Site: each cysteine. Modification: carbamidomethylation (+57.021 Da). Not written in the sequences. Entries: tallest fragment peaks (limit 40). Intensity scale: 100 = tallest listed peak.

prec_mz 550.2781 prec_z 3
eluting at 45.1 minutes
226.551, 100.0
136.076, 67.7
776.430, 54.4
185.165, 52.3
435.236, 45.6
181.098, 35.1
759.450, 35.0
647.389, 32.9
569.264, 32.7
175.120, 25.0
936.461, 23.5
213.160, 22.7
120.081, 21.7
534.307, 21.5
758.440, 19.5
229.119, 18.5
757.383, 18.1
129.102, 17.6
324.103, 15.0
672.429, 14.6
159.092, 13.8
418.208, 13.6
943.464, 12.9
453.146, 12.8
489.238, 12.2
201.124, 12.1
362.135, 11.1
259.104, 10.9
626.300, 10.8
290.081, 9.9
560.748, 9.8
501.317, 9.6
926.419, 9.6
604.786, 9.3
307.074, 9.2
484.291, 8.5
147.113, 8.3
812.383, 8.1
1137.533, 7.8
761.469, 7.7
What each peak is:
175.120: y1 +R
418.208: y3 +NE
489.238: y4 +A
626.300: y5 +H
812.383: y6 +W
926.419: y7 +N
1137.533: y9 +PN
569.264: y9^2
604.786: y10^2 +A
213.160: b2 +LV
560.748: y9-NH3^2
185.165: a2
159.092: Imm-W
Match: LVLDAPNNWHANER
Confidence in the match: confident, 99%
PTMs: none | Calculated mass: 1647.8118 Da | Mass error: +0.4 ppm | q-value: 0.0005 | Neutral mass: 1647.812 Da | Specificity: one end was not made by the enzyme | Order taken from the database: L1-V2, L3-D4, P6-N7, N12-E13

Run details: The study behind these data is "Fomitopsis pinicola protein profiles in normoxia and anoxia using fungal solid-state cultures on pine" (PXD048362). The sample under study is from Fomitopsis pinicola. Cleaved with trypsin. Instrument used: Orbitrap Exploris 480.